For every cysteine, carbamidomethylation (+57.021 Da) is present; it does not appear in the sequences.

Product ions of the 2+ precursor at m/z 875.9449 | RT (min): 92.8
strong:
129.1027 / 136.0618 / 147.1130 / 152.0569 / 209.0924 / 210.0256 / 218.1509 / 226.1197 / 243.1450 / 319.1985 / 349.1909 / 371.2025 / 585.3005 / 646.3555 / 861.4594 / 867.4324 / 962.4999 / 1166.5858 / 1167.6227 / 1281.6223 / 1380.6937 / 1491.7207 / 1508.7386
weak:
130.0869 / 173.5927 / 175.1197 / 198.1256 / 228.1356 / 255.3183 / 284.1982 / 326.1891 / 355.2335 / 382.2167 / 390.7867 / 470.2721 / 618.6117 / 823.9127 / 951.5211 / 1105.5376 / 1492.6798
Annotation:
m/z 129.1027: y(1)-18
m/z 130.0869: y(1)-17
m/z 147.1130: y(1)
m/z 218.1509: y(2)
m/z 226.1197: b(2)-17
m/z 228.1356: internal-QV
m/z 243.1450: b(2)
m/z 349.1909: y(3)
m/z 371.2025: b(3)
m/z 470.2721: b(4)
m/z 585.3005: b(5)
m/z 646.3555: y(6)
m/z 861.4594: y(8)
m/z 867.4324: p-17^2
m/z 962.4999: y(9)
m/z 1105.5376: b(10)
m/z 1166.5858: y(11)
m/z 1281.6223: y(12)
m/z 1380.6937: y(13)
m/z 1491.7207: y(14)-17
m/z 1508.7386: y(14)
Rank 1: NKQVDGFTTNPSLMAK, probability 0.99
Theoretical neutral mass: 1749.8720 Da
Error: +1.9 ppm
Matched intensity: 68%
Bonds covered: 10 of 15
Neutral mass: 1749.875 Da
Residues the ladder does not order: N1-K2, G6-F7, T9-N10, P11-L13

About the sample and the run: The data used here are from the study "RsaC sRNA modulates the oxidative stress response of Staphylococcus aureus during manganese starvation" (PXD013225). This one is from Staphylococcus aureus. Digestion was done with trypsin.